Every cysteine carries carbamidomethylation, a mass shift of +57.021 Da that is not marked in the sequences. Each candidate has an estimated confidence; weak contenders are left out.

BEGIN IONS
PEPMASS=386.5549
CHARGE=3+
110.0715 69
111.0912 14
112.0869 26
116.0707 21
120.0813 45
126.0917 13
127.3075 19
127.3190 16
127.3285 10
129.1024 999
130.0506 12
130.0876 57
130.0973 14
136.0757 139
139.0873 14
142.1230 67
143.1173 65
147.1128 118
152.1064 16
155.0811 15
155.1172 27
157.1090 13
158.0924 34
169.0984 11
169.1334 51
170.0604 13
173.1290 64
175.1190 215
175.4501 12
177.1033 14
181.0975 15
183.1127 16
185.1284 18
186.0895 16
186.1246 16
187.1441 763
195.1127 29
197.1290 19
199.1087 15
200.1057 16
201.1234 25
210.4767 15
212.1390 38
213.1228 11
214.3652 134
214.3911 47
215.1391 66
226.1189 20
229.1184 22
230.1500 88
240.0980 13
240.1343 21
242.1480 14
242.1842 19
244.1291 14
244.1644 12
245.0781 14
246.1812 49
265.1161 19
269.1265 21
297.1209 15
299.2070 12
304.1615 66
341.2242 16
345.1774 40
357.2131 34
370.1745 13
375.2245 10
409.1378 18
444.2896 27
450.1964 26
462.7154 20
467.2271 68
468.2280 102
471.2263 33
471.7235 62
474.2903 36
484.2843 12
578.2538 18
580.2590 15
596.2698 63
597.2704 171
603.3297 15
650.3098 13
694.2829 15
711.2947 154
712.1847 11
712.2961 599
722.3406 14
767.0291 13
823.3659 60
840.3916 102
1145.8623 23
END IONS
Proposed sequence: KIGQQEVEVK, very likely
PTMs: none; Chemical formula: C50H88N14O17; Explained intensity: 24%; Cleavages seen: 7 of 9; Organism: Mus musculus; Observed mass: 1156.643 Da; Order not shown by the fragments: K1-I2
Fragment ions:
- 129.10: y1-18
- 147.11: y1
- 130.09: y1-17
- 246.18: y2
- 474.29: y4
- 357.21: y3-18
- 242.18: b2
- 603.33: y5
- 299.21: b3
- 375.22: y3

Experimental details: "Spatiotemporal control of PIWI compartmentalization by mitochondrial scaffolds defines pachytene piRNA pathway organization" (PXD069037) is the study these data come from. Organism(s): Mus musculus. Recorded for this sample: material: testis; genotype: wild type; time: adult; extract: immunoprecipitate. Peptides were generated by digestion with trypsin. Mass spectrometer: Q Exactive. Charge deconvolution was applied to those fragments whose charge was readable.